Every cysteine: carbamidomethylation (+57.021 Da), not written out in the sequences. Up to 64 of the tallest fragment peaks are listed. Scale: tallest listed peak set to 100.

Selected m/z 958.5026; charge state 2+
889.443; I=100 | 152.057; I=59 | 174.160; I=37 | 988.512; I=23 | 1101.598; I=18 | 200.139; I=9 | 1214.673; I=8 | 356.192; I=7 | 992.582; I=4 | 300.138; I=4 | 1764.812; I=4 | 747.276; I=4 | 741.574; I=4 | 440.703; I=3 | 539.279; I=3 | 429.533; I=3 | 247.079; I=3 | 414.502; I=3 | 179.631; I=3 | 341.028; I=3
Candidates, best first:
#1 NLQQSMILVPMQTEGVK | probable, 90%
Formula: C82H142N22O26S2
Precursor mass error: -0.0 ppm
Organism: Caenorhabditis elegans
Order not fixed by the main ion series: N1-Q3, Q4-M6, P10-K17
Explained peaks: 200.139 a2, 356.192 b3, 889.443 y8, 988.512 y9, 1101.598 y10, 1214.673 y11

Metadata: organism=Caenorhabditis elegans. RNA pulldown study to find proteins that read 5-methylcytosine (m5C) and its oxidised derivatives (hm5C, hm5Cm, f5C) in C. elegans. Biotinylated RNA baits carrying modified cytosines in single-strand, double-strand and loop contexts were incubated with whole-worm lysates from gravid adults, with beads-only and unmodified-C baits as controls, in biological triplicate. The digestion used trypsin. The mass spectrometer was Q Exactive. Fragment peaks have been charge-reduced to 1+ wherever their charge could be determined.